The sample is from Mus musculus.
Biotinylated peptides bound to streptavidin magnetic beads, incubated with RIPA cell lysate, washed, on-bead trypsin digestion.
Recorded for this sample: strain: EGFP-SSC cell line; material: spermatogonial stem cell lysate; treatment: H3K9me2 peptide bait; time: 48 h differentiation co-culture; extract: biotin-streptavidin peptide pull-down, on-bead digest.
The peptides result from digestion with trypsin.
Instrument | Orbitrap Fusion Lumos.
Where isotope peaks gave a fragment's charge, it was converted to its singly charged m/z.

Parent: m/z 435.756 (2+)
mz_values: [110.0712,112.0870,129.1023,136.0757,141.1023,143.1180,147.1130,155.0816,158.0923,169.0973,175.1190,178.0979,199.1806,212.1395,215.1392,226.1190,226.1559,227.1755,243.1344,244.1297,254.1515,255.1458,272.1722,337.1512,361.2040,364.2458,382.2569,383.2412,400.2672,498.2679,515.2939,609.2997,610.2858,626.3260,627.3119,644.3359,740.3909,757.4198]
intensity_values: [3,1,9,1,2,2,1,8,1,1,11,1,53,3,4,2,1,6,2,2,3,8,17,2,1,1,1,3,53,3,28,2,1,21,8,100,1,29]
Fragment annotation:
- y1, 175.1190
- y2, 272.1722
- y3, 400.2672
- y4, 515.2939
- y5, 644.3359
- y6, 757.4198
- b2, 227.1755
- y1-NH3, 158.0923
- y2-NH3, 255.1458
- y3-H2O, 382.2569
- y3-NH3, 383.2412
- y4-NH3, 498.2679
- y5-H2O, 626.3260
- y5-NH3, 627.3119
- y6-NH3, 740.3909
- a2, 199.1806
- internal-IE-CO, 215.1392
- internal-KP, 226.1559
- internal-IE, 243.1344
- internal-DK, 244.1297
- imm(R-NH3), 112.0870
Peptide: LIEDKPR 0.99
Modified residues: none
Intensity explained: 89%
Protein's organism: Mus musculus
Measured neutral mass: 869.497 Da